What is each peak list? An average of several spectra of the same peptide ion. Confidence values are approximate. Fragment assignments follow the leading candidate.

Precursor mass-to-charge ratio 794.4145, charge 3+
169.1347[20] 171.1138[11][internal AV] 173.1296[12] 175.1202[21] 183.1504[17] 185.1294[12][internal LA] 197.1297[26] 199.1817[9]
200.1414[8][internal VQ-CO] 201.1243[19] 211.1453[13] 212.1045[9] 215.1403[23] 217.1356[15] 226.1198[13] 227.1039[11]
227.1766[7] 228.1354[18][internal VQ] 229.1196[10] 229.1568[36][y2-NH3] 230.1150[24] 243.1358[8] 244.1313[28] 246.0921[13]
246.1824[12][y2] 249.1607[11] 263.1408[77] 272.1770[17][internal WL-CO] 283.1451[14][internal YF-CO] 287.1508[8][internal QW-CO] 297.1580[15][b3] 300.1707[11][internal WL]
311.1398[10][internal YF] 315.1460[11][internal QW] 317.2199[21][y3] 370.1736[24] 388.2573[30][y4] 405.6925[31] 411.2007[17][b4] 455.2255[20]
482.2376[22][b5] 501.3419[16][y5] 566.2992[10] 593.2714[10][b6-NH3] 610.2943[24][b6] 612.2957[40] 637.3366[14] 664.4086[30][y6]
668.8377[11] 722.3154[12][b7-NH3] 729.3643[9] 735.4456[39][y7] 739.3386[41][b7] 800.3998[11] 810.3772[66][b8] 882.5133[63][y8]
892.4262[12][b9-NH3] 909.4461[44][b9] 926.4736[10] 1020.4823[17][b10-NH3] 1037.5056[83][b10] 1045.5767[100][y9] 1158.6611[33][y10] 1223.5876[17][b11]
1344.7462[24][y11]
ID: PAQNAQEAVQWLYFAYLAAVK
Match confidence: confident, 99%
Mods: none
Bonds covered: 17 of 20
Protein match: PFL-like enzyme TdcE (tdcE, P42632)
Protein's organism: Escherichia coli

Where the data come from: Source organism: Escherichia coli. Fragment ions were generated by HCD.